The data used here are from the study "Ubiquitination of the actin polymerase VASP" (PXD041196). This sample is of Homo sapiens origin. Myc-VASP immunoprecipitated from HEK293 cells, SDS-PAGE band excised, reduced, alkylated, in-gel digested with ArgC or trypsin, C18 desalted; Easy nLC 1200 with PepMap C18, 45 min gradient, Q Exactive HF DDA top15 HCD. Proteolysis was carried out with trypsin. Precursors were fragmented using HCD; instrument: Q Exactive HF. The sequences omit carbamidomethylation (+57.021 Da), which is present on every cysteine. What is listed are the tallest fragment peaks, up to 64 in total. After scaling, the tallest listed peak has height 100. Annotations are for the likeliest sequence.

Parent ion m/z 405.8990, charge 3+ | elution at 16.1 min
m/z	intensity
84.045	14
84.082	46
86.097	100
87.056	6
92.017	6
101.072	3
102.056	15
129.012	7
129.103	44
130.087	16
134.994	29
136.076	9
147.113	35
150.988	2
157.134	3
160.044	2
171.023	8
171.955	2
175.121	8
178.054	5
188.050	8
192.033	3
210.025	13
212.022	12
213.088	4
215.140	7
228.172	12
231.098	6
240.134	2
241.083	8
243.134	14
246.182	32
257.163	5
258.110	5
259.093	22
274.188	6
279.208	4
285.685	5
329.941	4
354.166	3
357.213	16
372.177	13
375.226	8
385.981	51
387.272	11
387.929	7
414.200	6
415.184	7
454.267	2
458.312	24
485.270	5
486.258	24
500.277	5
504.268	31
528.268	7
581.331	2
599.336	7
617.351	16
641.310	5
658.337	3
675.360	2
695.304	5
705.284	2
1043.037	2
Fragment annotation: 147.113 = y1 +K; 246.182 = y2 +V; 375.226 = y3 +E; 504.268 = y4 +E; 617.351 = y5 +L; 228.172 = b2 +VK; 357.213 = b3 +Q[+0.9840]; 486.258 = b4 +E; 599.336 = b5 +L; 129.103 = y1-H2O; 130.087 = y1-NH3; 581.331 = b5-H2O; 354.166 = internal Q[+0.9840]EL-H2O; 372.177 = internal Q[+0.9840]EL; 500.277 = internal KQ[+0.9840]EL; 84.045 = immonium E-H2O; 84.082 = immonium K-NH3; 86.097 = immonium L/I; 102.056 = immonium E
Assignment: VKQ[+0.9840]ELLEEVK, likely, 80%